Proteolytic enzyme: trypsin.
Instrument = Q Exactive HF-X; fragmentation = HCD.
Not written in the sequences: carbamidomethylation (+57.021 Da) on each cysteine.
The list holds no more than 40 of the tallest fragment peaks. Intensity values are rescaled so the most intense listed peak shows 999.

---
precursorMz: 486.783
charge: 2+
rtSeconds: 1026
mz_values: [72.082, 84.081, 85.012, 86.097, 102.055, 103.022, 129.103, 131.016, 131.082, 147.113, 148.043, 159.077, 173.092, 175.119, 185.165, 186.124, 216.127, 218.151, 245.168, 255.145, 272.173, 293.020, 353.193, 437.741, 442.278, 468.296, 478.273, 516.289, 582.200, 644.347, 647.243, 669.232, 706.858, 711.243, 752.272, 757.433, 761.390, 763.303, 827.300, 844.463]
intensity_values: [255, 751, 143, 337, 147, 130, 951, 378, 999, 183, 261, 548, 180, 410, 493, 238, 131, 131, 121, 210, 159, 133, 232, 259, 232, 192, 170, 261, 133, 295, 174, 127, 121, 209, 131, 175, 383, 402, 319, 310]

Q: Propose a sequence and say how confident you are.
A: KSIQAAQAR
Conf.: almost certain

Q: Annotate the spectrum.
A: 84.081 immonium K-NH3, 86.097 immonium L/I, 175.119 y(1), 478.273 parent-NH3^2, 516.289 y(5), 644.347 y(6), 757.433 y(7), 844.463 y(8)

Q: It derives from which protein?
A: Uncharacterized protein (Esi_0011_0154, D8LCQ4), residues 452 to 460.